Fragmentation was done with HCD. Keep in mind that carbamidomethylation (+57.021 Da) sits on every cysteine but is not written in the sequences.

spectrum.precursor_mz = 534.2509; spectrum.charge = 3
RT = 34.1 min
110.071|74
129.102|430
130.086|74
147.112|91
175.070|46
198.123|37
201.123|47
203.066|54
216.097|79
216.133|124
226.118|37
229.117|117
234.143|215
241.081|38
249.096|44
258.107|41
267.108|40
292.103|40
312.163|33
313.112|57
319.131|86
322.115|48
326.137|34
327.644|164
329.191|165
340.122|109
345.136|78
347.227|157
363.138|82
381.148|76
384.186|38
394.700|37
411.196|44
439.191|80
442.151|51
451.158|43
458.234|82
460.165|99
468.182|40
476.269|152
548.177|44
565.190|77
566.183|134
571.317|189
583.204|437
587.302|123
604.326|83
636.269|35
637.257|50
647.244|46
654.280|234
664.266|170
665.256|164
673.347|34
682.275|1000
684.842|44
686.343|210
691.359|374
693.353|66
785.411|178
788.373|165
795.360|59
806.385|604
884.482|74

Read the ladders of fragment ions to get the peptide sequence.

With a charge of 3+, the precursor at m/z 534.2509 amounts to 1599.731 Da as a neutral molecule.

Stepping through the y ions from the C-terminus, beginning from water plus a proton (19.018):
y1 147.112: +128.094 = K
y2 234.143: +87.031 = S
y3 347.227: +113.084 = L/I
y4 476.269: +129.042 = E
y5 604.326: +128.057 = Q
y6 691.359: +87.033 = S
y7 806.385: +115.026 = D
Gap between the last y ion and the whole peptide (MH+): 794.35 = unidentified residues

b series, read from the N-terminus, beginning at a proton (1.007):
b? 381.148: +380.141 = unidentified residues
b? 468.182: +87.034 = S
b? 583.204: +115.022 = D
b? 682.275: +99.071 = V
b? 795.360: +113.085 = L/I

Sequence with mass gaps: [380.141]SDVLDSQELSK. L = Leu or Ile.

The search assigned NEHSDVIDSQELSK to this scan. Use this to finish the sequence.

380.141 Da is NEH, whose residues add up to 380.144.
Total: 1599.738 Da calculated, 1599.731 Da from the precursor.

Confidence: confident, 99%
Explained peaks: imm. H = 110.071; y1-18 = 129.102; y1-17 = 130.086; y1 = 147.112; int SD-28 = 175.070; int LS = 201.123; int SD = 203.066; a2 = 216.097; y2-18 = 216.133; int ID = 229.117; y2 = 234.143; int EH-18 = 249.096; int QE = 258.107; int EH = 267.108; int HSD-18 = 322.115; int HSD = 340.122; int SQE = 345.136; y3 = 347.227; b3-18 = 363.138; b3 = 381.148; int HSDV = 439.191; b4-17 = 451.158; int DSQE = 460.165; b4 = 468.182; y4 = 476.269; b5-17 = 566.183; b5 = 583.204; y5-17 = 587.302; y5 = 604.326; a6 = 654.280; b6-18 = 664.266; y6-18 = 673.347; b6 = 682.275; y6 = 691.359; y7-18 = 788.373; b7 = 795.360; y7 = 806.385